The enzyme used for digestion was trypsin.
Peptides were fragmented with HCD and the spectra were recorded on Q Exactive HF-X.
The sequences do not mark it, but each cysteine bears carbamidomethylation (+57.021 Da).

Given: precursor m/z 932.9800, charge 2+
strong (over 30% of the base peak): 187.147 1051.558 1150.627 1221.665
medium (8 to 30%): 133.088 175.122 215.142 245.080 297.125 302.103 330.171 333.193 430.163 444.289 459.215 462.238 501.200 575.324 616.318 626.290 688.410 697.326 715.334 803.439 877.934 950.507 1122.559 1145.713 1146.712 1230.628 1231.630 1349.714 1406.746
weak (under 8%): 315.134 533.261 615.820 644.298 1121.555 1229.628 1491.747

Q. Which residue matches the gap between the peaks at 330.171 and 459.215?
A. The distance between the peaks is 129.044, which fits the residue mass of glutamate (E), 129.043.

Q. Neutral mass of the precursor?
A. The calculation (m/z − 1.00728) × 2 returns 1863.945 Da.

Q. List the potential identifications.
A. TLDEGQAVTFDIIEGTR, probability 0.99

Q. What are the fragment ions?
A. 175.12 y1, 333.19 y3, 462.24 y4, 575.32 y5, 688.41 y6, 803.44 y7, 950.51 y8, 1051.56 y9, 1150.63 y10, 1221.67 y11, 1349.71 y12, 1406.75 y13, 215.14 b2, 330.17 b3, 459.22 b4, 644.30 b6, 715.33 b7, 626.29 b6-H2O, 697.33 b7-H2O, 187.15 a2, 245.08 internal DE, 297.13 internal EGQ-H2O, 302.10 internal DEG, 315.13 internal EGQ, 430.16 internal DEGQ

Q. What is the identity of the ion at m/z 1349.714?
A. Assignment for m/z 1349.714: y12, i.e. the last 12 residues (QAVTFDIIEGTR), charge 1+.

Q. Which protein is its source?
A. Cold-shock protein (cspB, A0A1D2KLC8, Brochothrix thermosphacta), residues 40 to 56.